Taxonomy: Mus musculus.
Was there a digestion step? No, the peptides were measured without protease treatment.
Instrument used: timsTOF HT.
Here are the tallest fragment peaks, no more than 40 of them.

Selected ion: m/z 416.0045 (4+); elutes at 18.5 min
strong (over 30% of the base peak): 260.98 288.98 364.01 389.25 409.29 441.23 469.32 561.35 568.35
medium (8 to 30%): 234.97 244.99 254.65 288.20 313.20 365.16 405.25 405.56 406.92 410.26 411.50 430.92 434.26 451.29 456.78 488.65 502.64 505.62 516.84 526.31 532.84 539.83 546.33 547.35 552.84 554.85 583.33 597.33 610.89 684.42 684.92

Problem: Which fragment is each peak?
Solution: y2 +LR (288.20); y3 +T (389.25); y4 +H (526.31); y5 +G (583.33); y9^2 (532.84); y10^2 +G (561.35); y11^2 +V (610.89); y12^2 +F (684.42); b3 +RHF (441.23); b5 +VG (597.33); b9^2 (539.83); b10^2 +G (568.35); y4-H2O^2 (254.65); y10-NH3^2 (552.84); parent-H2O^4 (411.50); y12^2+i (684.92)

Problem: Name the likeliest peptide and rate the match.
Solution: {"RHFVGLRVLGHTLR": "99%"}

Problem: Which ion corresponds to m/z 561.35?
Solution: It is y10^2 at m/z 561.35: the last 10 residues (GLRVLGHTLR), charge 2+.

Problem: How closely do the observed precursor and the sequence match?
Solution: The calculated m/z equals 416.0022; accordingly, the error equals +5.5 ppm.